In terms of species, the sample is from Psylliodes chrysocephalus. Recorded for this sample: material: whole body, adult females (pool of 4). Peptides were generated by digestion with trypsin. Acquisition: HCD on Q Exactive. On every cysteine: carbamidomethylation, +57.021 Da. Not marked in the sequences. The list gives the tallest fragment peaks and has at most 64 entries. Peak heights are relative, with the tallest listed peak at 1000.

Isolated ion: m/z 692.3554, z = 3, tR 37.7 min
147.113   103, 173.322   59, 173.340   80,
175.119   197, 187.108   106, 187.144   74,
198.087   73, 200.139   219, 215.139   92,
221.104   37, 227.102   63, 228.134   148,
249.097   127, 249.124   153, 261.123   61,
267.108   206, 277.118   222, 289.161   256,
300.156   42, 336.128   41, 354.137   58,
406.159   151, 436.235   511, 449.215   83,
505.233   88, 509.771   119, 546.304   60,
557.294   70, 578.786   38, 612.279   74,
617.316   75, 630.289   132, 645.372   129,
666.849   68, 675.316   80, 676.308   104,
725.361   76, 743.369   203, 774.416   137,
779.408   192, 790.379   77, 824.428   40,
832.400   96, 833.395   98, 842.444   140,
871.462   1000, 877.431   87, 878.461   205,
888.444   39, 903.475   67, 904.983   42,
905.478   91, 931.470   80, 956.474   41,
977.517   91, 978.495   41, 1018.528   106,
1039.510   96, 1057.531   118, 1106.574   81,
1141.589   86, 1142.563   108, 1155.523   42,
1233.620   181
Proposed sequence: EHSIYLVGGTFPEVENKR, probability 99%
Modified residues: none; Elemental formula: C93H143N25O29; Calculated mass: 2074.0484 Da; Bonds covered: 12 of 17; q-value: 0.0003; Observed mass: 2074.044 Da
Identified fragments: 175.119: y1, 546.304: y4, 645.372: y5, 774.416: y6, 871.462: y7, 436.235: y7++, 1018.528: y8, 509.771: y8++, 1233.620: y11, 617.316: y11++, 666.849: y12++, 904.983: y16++, 267.108: b2, 354.137: b3, 630.289: b5, 743.369: b6, 842.444: b7, 956.474: b9, 1057.531: b10, 249.097: b2-H2O, 336.128: b3-H2O, 449.215: b4-H2O, 612.279: b5-H2O, 725.361: b6-H2O, 824.428: b7-H2O, 1039.510: b10-H2O, 227.102: int(PE), 249.124: int(TF)